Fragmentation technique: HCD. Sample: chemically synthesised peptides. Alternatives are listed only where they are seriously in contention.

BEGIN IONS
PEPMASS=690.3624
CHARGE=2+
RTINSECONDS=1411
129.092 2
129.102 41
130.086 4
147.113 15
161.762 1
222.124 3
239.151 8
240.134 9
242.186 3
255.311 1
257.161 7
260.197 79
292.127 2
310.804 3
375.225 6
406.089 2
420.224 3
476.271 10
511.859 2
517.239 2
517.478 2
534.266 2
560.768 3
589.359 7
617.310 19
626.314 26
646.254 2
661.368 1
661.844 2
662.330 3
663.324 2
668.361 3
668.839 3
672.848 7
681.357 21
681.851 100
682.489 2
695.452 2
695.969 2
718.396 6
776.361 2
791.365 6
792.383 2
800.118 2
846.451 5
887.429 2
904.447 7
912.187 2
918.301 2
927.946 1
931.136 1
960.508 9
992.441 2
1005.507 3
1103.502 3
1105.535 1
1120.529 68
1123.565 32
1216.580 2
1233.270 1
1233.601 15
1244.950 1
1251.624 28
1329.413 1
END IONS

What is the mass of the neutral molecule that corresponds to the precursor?
Subtract 1.00728 from the m/z and multiply the result by 2: 1378.710 Da.

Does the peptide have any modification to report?
No modifications to list.

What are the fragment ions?
129.102: y1-H2O
130.086: y1-NH3
147.113: y1
239.151: b2-H2O
240.134: b2-NH3
242.186: y2-H2O
257.161: b2
260.197: y2
292.127: int(QY)
375.225: y3
420.224: b3
476.271: y4
517.239: b4-NH3
534.266: b4
560.768: b9++
589.359: y5
617.310: b10++
626.314: y10++
662.330: b5
681.357: prec-H2O++
681.851: prec-NH3++
718.396: y6
791.365: b6
846.451: y7
887.429: b7-NH3
904.447: b7
960.508: y8
1005.507: b8
1103.502: b9-NH3
1120.529: b9
1123.565: y9
1216.580: b10-NH3
1233.601: b10
1251.624: y10

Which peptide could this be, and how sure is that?
KQYNQEITDLK, high

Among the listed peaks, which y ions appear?
y1, y2, y3, y4, y5, y6, y7, y8, y9 and y10.